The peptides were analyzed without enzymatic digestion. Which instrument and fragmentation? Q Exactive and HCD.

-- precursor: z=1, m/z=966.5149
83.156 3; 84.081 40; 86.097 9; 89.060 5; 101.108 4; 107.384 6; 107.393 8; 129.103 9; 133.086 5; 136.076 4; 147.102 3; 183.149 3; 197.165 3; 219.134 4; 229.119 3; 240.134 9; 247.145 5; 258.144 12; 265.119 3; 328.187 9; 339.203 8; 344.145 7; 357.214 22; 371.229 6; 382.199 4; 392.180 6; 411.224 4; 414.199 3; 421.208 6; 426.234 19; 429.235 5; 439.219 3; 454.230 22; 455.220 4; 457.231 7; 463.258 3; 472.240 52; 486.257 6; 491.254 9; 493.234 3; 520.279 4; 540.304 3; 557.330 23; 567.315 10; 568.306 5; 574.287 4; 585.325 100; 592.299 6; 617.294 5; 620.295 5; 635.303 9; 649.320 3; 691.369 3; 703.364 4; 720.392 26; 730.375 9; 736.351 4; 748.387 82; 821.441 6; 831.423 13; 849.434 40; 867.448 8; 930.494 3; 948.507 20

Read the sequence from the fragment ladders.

With m/z 966.5149 and charge 1+, the precursor has a neutral mass of 965.508 Da.

b fragments, read from the N-terminus, starting with one proton (1.007):
b2 258.144: +257.137 = possibly E + K, or R + T
b3 357.214: +99.070 = V
b4 472.240: +115.026 = D
b5 585.325: +113.085 = L/I
b6 748.387: +163.062 = Y
b7 849.434: +101.047 = T
How far from the last b ion to MH+ minus water? 99.07 = V

Sequence with mass gaps: [gap 257.137]VDLYTV. L stands for leucine or isoleucine, which have the same mass.

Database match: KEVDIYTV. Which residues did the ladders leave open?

The gap of 257.137 is KE, calculated 257.138.
The whole peptide comes to 965.507 Da, against 965.508 measured.

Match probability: 0.99
Fragment annotation:
- 585.325: b5
- 748.387: b6
- 472.240: b4
- 84.081: imm. K-NH3
- 849.434: b7
- 720.392: a6
- 557.330: a5
- 357.214: b3
- 454.230: b4-H2O
- 948.507: precursor-H2O
- 831.423: b7-H2O
- 258.144: b2
- 567.315: b5-H2O
- 328.187: internal-VDI
- 730.375: b6-H2O
- 86.097: imm. L/I
- 457.231: internal-EVDI
- 344.145: internal-EVD
- 592.299: y5-H2O
- 392.180: internal-DIY
- 821.441: a7
- 382.199: y3
- 101.108: a1
- 219.134: y2
- 136.076: imm. Y
- 229.119: internal-EV
- 265.119: internal-YT
- 691.369: y6-H2O